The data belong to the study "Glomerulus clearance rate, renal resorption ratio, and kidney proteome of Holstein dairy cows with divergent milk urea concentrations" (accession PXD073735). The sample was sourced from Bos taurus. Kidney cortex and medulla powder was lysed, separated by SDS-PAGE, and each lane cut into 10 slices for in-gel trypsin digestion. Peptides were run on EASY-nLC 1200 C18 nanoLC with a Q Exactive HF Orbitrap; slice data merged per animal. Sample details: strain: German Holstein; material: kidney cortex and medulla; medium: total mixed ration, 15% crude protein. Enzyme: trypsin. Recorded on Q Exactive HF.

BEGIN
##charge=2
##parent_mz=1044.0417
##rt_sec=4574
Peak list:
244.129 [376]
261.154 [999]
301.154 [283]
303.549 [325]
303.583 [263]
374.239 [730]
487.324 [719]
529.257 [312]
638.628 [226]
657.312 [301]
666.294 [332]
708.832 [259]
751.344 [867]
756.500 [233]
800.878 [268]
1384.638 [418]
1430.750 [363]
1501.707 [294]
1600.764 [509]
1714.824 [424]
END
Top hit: KGDEVQC[+71.0371]EIEELGVIINK (confidence 0.90)
Modified residues: propionamide on C7
Explained intensity: 77%
Observed mass: 2086.069 Da
Annotated peaks:
- y2-NH3+, 244.129
- y2+, 261.154
- b3+, 301.154
- y3+, 374.239
- y4+, 487.324
- b5+, 529.257
- b6+, 657.312
- b11++, 666.294
- b13++, 751.344
- y7+, 756.500
- b14++, 800.878
- y12+, 1430.750
- b13+, 1501.707
- b14+, 1600.764